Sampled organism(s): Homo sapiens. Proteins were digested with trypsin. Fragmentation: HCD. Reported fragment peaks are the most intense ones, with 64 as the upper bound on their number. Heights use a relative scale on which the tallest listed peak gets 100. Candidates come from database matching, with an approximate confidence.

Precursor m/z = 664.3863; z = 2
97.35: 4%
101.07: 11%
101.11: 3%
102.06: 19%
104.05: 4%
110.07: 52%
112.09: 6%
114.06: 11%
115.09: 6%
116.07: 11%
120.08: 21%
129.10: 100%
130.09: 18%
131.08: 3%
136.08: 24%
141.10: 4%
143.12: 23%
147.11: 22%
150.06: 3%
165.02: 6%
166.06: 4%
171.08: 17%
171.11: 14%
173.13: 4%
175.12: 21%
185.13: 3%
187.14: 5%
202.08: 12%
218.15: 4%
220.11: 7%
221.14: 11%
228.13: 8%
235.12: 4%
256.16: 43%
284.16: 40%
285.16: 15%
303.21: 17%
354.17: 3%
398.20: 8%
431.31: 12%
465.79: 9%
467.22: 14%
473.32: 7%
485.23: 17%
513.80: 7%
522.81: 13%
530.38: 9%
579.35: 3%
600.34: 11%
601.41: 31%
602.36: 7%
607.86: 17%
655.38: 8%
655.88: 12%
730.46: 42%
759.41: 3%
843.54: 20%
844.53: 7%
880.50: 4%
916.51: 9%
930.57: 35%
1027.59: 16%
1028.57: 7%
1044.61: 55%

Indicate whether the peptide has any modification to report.
Yes, this peptide has acetylation on the N-terminus.

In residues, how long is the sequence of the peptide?
12 residues in total.

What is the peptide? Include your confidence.
[+42.0106]-AGLNSLEAVKRK
Certainty: confident, 99%

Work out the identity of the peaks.
imm. K (101.11); imm. E (102.06); imm. R-NH3 (112.09); b1 (114.06); y1-H2O (129.10); y1-NH3 (130.09); internal-GL-CO (143.12); y1 (147.11); b2 (171.08); internal-GL (171.11); internal-NS (202.08); internal-LN (228.13); a3 (256.16); b3 (284.16); internal-GLN (285.16); y2 (303.21); b4 (398.20); y3 (431.31); y8++ (465.79); b5-H2O (467.22); b5 (485.23); y9-H2O++ (513.80); y9++ (522.81); y4 (530.38); y10++ (579.35); y5 (601.41); y11++ (607.86); parent-H2O++ (655.38); parent-NH3++ (655.88); y6 (730.46); y7 (843.54); y8 (930.57); y9-NH3 (1027.59); y9 (1044.61)

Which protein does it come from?
Tropomyosin alpha-4 chain (TPM4, P67936), residues 2 to 13.